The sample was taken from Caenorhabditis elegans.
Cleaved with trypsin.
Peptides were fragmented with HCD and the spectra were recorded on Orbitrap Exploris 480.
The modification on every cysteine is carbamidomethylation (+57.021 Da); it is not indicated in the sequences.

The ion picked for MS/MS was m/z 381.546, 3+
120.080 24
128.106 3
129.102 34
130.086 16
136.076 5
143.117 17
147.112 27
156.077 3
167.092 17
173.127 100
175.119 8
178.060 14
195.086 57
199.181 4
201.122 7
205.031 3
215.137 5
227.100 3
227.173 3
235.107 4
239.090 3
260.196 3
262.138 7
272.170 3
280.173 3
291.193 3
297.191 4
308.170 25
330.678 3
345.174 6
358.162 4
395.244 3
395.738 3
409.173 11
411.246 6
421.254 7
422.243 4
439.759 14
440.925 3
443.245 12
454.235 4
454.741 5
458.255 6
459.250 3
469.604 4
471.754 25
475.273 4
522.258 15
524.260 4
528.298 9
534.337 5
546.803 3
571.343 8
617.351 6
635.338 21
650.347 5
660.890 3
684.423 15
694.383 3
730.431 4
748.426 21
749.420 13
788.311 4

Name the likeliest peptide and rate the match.
SLGHLLLM[+15.9949]DK (high)

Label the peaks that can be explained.
147.112	y(1)
262.138	y(2)
409.173	y(3)
522.258	y(4)
635.338	y(5)
748.426	y(6)
443.245	y(7)^2
471.754	y(8)^2
528.298	y(9)^2
201.122	b(2)
129.102	y(1)-18
130.086	y(1)-17
345.174	y(3)-64
458.255	y(4)-64
571.343	y(5)-64
684.423	y(6)-64
411.246	y(7)-64^2
439.759	y(8)-64^2
173.127	a(2)
167.092	int(GH-28)
195.086	int(GH)
199.181	int(LL-28)
227.173	int(LL)
308.170	int(LGH)
421.254	int(LGHL)

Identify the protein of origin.
Tetratricopeptide repeat-containing protein trd-1 (trd-1, P41842), residues 456 to 465.